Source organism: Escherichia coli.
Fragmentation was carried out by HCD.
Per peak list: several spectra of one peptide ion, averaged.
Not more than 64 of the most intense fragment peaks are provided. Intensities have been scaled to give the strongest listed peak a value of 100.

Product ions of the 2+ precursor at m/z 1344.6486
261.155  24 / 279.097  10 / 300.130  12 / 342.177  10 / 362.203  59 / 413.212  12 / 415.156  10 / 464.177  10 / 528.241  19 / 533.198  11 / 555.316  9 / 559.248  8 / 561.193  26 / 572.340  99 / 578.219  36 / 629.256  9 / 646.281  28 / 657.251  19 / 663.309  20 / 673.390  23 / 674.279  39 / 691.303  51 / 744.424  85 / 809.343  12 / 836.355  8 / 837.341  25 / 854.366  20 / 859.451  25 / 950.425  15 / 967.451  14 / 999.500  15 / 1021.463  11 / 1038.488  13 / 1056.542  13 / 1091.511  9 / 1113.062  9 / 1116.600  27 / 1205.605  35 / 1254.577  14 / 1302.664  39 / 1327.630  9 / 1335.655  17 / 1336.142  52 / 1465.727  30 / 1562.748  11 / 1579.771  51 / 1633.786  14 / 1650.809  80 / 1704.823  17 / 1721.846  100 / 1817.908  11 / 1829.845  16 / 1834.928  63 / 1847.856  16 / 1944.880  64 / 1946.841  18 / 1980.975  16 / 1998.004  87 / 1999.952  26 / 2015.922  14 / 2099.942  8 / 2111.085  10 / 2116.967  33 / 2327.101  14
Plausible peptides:
- YDANNIYLAANYGETRN(+0.98)ATPITNK - 95%
Mods: deamidation on N17
Elemental formula: C117H178N32O41
Calculated mass: 2687.2827 Da
Matched intensity: 88%
Residues the ladder does not order: Y1-D2, A3-N4, G13-E14, T15-R16, P20-I21, N23-K24
Peak assignments: 261.155 y(2), 362.203 y(3), 572.340 y(5), 673.390 y(6), 744.424 y(7), 859.451 y(8), 1116.600 y(10), 1302.664 y(12), 1465.727 y(13), 1579.771 y(14), 1650.809 y(15), 1721.846 y(16), 1834.928 y(17), 1998.004 y(18), 999.500 y(18)++, 2111.085 y(19), 1113.062 y(20)++, 1205.605 y(22)++, 279.097 b(2), 464.177 b(4), 578.219 b(5), 691.303 b(6), 854.366 b(7), 967.451 b(8), 1038.488 b(9), 1829.845 b(16), 1944.880 b(17), 2015.922 b(18), 2116.967 b(19), 2327.101 b(21), 555.316 y(5)-NH3, 1562.748 y(14)-NH3, 1633.786 y(15)-NH3, 1704.823 y(16)-NH3, 1817.908 y(17)-NH3, 1980.975 y(18)-NH3, 561.193 b(5)-NH3, 674.279 b(6)-NH3, 836.355 b(7)-H2O, 837.341 b(7)-NH3, 950.425 b(8)-NH3, 1021.463 b(9)-NH3, 1091.511 b(10)-H2O, 2099.942 b(19)-NH3, 663.309 a(6), 1335.655 parent-H2O++, 1336.142 parent-NH3++, 300.130 int(ANN), 342.177 int(NNI), 413.212 int(ANNI), 415.156 int(DANN)